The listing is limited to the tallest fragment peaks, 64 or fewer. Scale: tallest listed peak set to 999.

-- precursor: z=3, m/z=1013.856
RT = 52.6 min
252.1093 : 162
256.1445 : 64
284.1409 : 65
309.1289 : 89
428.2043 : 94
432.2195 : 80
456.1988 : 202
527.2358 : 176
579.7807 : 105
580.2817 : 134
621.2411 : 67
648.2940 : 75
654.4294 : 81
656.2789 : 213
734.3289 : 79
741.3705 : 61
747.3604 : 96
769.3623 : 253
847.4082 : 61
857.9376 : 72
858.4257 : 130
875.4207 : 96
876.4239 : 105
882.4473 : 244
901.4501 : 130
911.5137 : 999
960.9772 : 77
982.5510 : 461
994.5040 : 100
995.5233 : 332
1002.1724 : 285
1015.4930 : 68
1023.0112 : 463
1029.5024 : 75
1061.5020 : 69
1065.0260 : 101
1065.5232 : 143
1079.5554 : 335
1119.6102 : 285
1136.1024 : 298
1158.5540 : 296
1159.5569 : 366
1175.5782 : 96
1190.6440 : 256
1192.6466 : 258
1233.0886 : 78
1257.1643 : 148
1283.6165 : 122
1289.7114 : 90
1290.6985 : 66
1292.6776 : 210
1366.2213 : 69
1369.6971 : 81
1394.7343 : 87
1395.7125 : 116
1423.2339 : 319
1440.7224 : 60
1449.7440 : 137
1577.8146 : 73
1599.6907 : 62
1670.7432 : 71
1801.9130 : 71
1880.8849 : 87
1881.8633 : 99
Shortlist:
1) GHGGFAELLLGSVSHQC[Carbamidomethyl]VAHAPC[Carbamidomethyl]PVAVIR	99%
PTMs: carbamidomethylation on C17 and carbamidomethylation on C23
Elemental formula: C133H211N41O37S2
Theoretical neutral mass: 3038.5331 Da
Cleavages seen: 20 of 28
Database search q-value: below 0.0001
Protein match: Stress-inducible protein putative adenine nucleotide-binding domain (FRAAL4243, Q0RHY8)
Protein's organism: Frankia alni
Residues the ladder does not order: G1-H2, S12-V13, P22-C23, P24-R29
Ions assigned:
b3	252.1093
b4	309.1289
a5	428.2043
b5	456.1988
b6	527.2358
y6	654.4294
b7	656.2789
a8	741.3705
b8	769.3623
y15^2+	857.9376
b9	882.4473
y16^2+	901.4501
y8	911.5137
b19^2+	960.9772
y9	982.5510
y18^2+	994.5040
b10	995.5233
y19^2+	1023.0112
b20^2+	1029.5024
b21^2+	1065.0260
b21^2+ isotope	1065.5232
y20^2+	1079.5554
y10	1119.6102
y21^2+	1136.1024
y11	1190.6440
y22^2+	1192.6466
b24-18^2+	1233.0886
y23^2+	1257.1643
y12	1289.7114
y24^2+	1292.6776
y25^2+	1366.2213
y26^2+	1394.7343
y27^2+	1423.2339
y13	1449.7440
y14	1577.8146
y16	1801.9130

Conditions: Sample species: Frankia alni ACN14a. Sample details: strain: ACN14a. Cleaved with trypsin. Acquisition was done on Q Exactive.